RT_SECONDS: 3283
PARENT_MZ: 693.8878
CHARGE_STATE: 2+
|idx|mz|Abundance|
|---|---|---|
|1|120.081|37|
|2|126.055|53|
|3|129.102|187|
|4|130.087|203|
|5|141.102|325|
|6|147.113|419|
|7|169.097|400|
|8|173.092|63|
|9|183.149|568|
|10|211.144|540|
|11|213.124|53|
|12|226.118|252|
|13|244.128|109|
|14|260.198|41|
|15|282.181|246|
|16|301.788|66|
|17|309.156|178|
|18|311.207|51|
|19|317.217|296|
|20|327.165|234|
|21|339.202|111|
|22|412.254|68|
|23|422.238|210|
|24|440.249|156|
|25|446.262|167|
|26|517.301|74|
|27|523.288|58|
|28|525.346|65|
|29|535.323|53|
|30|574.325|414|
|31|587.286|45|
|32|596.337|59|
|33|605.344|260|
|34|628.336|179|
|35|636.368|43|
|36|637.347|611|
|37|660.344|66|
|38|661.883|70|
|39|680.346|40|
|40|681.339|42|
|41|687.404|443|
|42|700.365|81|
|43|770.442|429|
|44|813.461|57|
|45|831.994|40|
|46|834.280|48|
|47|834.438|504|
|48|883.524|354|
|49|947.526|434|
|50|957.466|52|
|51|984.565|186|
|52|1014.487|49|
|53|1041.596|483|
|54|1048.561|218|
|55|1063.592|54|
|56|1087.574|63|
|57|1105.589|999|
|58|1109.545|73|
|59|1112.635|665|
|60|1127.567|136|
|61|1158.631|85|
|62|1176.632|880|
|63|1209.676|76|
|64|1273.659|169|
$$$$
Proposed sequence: LPAGTLM(ox)LGAEGIK (secure, 99%)
Modifications: oxidation on M7
Molecular formula: C61H107N15O19S
Monoisotopic mass: 1385.7588 Da
Bond coverage: 13 of 13
Organism: Sordaria macrospora
Neutral mass: 1385.761 Da
Order not fixed by the main ion series: none
Fragment annotation:
- y1, 147.113
- y2, 260.198
- y3, 317.217
- y4, 446.262
- y5, 517.301
- y6, 574.325
- y7, 687.404
- y8, 834.438
- y9, 947.526
- y10, 1048.561
- y11, 1105.589
- y12, 1176.632
- y13, 1273.659
- y13^2, 637.347
- b2, 211.144
- b3, 282.181
- b4, 339.202
- b5, 440.249
- b7, 700.365
- b8, 813.461
- b12, 1127.567
- y1-H2O, 129.102
- y1-NH3, 130.087
- y8-CH4SO, 770.442
- y9-CH4SO, 883.524
- y11-CH4SO, 1041.596
- y11-H2O, 1087.574
- y12-CH4SO, 1112.635
- y12-H2O, 1158.631
- y13-CH4SO, 1209.676
- y13-CH4SO^2, 605.344
- y13-H2O^2, 628.336
- b5-H2O, 422.238
- b6-H2O, 535.323
- b7-CH4SO, 636.368
- b12-H2O, 1109.545
- a2, 183.149
- a4, 311.207
- a5, 412.254
- parent-CH4SO^2, 661.883
- internal PA-CO, 141.102
- internal PA, 169.097
- internal PAG, 226.118
- internal PAGT, 327.165
- internal PAGTLM(ox), 587.286

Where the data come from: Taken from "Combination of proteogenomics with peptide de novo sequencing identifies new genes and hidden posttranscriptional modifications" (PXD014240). Origin (species): Sordaria macrospora. Recorded for this sample: strain: R19027 (wild type); genotype: wild type; genome: PRJNA391581; material: mycelium; time: 7 days; medium: BMM liquid medium; method: trypsin digestion, pH 8. Digestion was done with trypsin.